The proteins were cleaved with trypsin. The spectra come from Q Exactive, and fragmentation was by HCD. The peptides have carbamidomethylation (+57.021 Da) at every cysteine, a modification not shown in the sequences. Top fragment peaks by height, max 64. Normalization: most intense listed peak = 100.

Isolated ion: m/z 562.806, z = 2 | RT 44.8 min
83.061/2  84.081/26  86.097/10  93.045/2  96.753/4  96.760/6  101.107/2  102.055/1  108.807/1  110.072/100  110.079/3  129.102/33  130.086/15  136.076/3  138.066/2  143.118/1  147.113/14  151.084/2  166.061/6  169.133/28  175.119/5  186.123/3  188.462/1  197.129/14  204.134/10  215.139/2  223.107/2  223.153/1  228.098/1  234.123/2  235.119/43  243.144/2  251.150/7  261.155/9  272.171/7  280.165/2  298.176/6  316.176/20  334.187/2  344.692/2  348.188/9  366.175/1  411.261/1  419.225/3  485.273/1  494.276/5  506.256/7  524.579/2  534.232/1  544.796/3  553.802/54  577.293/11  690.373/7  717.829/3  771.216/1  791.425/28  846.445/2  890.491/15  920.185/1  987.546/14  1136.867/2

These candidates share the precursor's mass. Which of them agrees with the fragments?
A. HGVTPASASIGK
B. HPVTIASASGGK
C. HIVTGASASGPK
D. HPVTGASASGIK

The answer is B. The number of matched b and y ions is 4 for A, 14 for B, 4 for C and 8 for D.

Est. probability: 99%
Peaks accounted for: 84.081 imm K-NH3, 86.097 imm L/I, 101.107 imm K, 110.072 imm H, 129.102 y1-H2O, 130.086 y1-NH3, 147.113 y1, 169.133 internal-PV-CO, 186.123 y2-H2O, 197.129 internal-PV, 204.134 y2, 215.139 internal-TI, 235.119 b2, 243.144 y3-H2O, 261.155 y3, 280.165 internal-PVT-H2O, 298.176 internal-PVT, 316.176 b3-H2O, 334.187 b3, 344.692 b7-H2O 2+, 348.188 y4, 411.261 internal-PVTI, 419.225 y5, 485.273 y11-H2O 2+, 494.276 y11 2+, 506.256 y6, 553.802 parent-H2O 2+, 577.293 y7, 690.373 y8, 791.425 y9, 846.445 b9-H2O, 890.491 y10, 987.546 y11